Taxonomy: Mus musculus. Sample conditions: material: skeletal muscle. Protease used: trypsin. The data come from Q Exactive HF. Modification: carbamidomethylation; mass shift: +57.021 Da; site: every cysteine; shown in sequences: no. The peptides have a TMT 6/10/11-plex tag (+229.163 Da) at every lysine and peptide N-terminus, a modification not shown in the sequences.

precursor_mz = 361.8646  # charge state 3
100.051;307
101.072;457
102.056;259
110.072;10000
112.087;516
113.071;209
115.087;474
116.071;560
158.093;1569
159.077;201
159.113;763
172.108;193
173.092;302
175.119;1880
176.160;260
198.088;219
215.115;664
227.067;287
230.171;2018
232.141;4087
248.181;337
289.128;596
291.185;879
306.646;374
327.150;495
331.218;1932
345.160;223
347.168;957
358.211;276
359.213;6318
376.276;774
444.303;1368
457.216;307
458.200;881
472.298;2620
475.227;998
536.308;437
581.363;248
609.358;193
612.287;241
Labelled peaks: y1 +R (175.119), y2 +G (232.141), y3 +D (347.168), y4 +Q (475.227), y5 +H (612.287), y5^2+ (306.646), b1 +E (359.213), b2 +L (472.298), b3 +H (609.358), y1-NH3 (158.093), y2-NH3 (215.115), y4-H2O (457.216), y4-NH3 (458.200), a1 (331.218), a2 (444.303), a3 (581.363), immonium Q (101.072), immonium E (102.056), immonium H (110.072), immonium R-NH3 (112.087), intact tag (230.171)
Interpretation: ELHQDGR
Assignment confidence: almost certain
Precursor error: +4.4 ppm
Protein's organism: Mus musculus
Precursor neutral mass: 1082.572 Da
Residues the ladder does not order: none